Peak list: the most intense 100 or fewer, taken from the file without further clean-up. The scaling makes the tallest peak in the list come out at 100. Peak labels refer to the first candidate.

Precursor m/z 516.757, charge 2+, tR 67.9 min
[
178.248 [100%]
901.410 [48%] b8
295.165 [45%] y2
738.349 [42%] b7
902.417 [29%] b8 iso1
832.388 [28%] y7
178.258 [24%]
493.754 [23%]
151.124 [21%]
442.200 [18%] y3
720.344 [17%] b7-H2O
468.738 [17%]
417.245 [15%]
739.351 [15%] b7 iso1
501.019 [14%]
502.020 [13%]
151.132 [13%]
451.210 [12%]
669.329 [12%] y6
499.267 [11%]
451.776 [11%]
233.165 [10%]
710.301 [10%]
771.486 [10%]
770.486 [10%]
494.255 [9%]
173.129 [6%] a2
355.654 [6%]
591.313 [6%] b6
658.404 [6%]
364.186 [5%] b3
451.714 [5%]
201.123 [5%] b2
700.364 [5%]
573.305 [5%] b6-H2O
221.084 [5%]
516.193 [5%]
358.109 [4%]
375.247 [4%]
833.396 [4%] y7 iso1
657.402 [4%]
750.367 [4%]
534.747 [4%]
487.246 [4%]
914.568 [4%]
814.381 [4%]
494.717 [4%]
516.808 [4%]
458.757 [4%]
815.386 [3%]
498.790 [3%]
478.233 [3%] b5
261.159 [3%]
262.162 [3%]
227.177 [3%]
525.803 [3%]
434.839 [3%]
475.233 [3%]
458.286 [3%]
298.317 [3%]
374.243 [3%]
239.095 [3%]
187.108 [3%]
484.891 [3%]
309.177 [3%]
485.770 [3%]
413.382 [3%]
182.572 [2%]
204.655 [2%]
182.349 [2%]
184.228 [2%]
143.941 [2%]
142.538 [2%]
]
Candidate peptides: {"TVYGGLM[Oxidation]YI": "99%"}
Formula: C48H73N9O14S
Monoisotopic mass: 1031.4998 Da
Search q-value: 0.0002
Organism: Homo sapiens

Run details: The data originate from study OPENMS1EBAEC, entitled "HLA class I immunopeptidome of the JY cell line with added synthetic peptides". The sample derives from Homo sapiens. Sample conditions: strain: JY cell line. Peptides analyzed as is, no protease digest. Fragmentation used: CID.